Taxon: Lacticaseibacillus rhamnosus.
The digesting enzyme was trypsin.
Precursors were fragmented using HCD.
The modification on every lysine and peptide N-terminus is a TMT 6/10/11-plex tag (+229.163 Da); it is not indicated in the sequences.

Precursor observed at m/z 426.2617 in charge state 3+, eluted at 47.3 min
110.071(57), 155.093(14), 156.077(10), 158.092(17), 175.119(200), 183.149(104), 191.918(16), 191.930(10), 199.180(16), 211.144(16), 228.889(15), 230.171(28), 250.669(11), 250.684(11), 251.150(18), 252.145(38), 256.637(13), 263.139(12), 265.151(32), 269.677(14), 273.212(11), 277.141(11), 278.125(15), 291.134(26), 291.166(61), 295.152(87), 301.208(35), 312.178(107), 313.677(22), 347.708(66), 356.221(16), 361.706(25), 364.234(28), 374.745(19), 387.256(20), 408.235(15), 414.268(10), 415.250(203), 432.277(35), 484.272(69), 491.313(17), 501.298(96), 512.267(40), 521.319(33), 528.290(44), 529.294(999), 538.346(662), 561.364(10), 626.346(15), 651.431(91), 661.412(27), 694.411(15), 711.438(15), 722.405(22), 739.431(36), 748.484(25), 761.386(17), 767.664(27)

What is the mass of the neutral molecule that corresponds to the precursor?
In daltons, 1275.763, from (m/z − 1.00728) × 3.

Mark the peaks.
  529.294 b3
  538.346 y4
  415.250 b2
  175.119 y1
  312.178 y2
  183.149 int. PI-CO
  501.298 a3
  651.431 y5
  295.152 y2-NH3
  110.071 immonium H
  512.267 b3-NH3
  739.431 b5
  301.208 b1
  521.319 y4-NH3
  230.171 whole tag
  364.234 int. IIH
  748.484 y6
  722.405 b5-NH3
  387.256 a2
  374.745 y6 2+
  251.150 int. IH
  158.092 y1-NH3
  211.144 int. PI
  408.235 y3-NH3
  626.346 b4
  711.438 a5
  269.677 y4 2+
  273.212 a1

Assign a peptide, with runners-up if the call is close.
ANNPIIIHR 0.99

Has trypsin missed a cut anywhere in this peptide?
No, none.

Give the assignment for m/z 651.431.
mz=651.431; ion=y5; description=the last 5 residues (IIIHR), charge 1+